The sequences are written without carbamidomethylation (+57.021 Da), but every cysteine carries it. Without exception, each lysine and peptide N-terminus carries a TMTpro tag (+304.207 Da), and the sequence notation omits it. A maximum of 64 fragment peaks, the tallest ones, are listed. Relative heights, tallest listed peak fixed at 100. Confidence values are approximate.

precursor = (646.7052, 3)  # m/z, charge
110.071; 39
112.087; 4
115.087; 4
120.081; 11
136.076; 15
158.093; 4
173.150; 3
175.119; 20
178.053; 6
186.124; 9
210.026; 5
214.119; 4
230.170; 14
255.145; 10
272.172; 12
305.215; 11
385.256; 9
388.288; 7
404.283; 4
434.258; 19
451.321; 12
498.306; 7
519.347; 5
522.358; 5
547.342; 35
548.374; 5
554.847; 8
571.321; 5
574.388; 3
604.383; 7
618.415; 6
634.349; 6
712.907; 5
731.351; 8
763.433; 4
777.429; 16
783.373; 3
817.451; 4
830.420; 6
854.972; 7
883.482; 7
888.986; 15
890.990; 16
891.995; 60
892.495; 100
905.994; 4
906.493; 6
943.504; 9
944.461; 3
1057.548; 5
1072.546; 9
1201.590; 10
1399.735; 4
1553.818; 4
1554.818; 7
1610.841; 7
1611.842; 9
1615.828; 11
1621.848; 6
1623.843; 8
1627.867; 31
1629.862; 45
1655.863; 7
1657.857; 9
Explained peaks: 175.119 [y1], 272.172 [y2], 385.256 [y3], 571.321 [y5], 731.351 [y6], 830.420 [y7], 943.504 [y8], 1072.546 [y9], 1201.590 [y10], 498.306 [b3++], 554.847 [b4++], 604.383 [b5++], 712.907 [b7++], 777.429 [b8++], 158.093 [y1-NH3], 255.145 [y2-NH3], 112.087 [immonium R-NH3], 305.215 [intact tag]
Potential peptides:
  KEELVCGELPR - very strong
Modified residues: only the fixed ones
Intensity explained: 21%
Bonds covered: 10 of 10
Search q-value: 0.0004
Protein: Xin actin-binding repeat-containing protein 1 (Xirp1, O70373)
Species: Mus musculus
Measured neutral mass: 1937.094 Da
Order not shown by the fragments: none

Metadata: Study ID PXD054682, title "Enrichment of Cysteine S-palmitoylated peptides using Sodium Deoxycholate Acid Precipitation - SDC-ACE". The study's record names Acyrthosiphon pisum and Mus musculus. The digest was prepared with trypsin. Fragmentation was carried out by HCD.